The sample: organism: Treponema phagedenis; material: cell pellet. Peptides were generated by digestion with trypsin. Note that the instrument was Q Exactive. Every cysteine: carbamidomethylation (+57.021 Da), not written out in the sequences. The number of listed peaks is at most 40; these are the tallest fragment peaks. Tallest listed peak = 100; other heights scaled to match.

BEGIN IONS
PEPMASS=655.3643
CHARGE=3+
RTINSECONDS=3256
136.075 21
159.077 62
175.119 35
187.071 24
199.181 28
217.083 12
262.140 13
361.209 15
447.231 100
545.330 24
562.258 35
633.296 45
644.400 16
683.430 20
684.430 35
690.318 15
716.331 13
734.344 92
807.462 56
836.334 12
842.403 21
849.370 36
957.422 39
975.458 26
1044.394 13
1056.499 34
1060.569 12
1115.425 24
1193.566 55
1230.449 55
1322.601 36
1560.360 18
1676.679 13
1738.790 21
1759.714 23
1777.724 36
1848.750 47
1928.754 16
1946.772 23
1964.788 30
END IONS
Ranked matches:
1. KITGLASDGNTVYVAIVDK (90%)
Molecular formula: C87H146N22O29; Monoisotopic mass: 1963.0626 Da; Precursor mass error: +4.3 ppm; Matched intensity: 12%; Neutral mass: 1963.071 Da
Explained peaks:
* 807.462 = y7+
* 545.330 = y5+
* 136.075 = immonium Y
* 644.400 = y6+
* 361.209 = y3+
* 262.140 = y2+